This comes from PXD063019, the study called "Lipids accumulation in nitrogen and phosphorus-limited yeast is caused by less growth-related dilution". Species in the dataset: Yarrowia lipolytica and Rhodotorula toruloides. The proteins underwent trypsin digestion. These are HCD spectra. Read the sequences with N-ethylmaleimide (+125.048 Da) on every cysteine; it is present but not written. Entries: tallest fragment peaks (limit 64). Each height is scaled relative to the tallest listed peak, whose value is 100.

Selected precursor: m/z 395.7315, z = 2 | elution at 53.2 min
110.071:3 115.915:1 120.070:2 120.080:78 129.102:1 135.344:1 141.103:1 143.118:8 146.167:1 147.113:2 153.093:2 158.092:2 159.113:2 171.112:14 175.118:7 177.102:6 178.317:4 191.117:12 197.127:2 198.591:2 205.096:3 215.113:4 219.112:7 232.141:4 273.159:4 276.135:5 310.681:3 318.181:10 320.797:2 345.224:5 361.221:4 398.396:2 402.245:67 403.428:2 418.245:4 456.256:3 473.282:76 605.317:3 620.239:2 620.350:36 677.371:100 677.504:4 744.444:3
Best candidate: LGFAGLGR - 99%
Modified residues: none; Theoretical neutral mass: 789.4497 Da; Precursor mass error: -1.6 ppm; Matched intensity: 89%; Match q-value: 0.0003; Observed mass: 789.448 Da; Order not fixed by the main ion series: none
Fragment ions:
677.371: y7
120.080: imm(F)
473.282: y5
402.245: y4
620.350: y6
171.112: b2
191.117: int. FA-CO
318.181: b3
143.118: a2
175.118: y1
219.112: int. FA
177.102: int. GF-CO
345.224: y3
276.135: int. GFA
215.113: y2-NH3
232.141: y2
205.096: int. GF
310.681: y6^2
456.256: y5-NH3
158.092: y1-NH3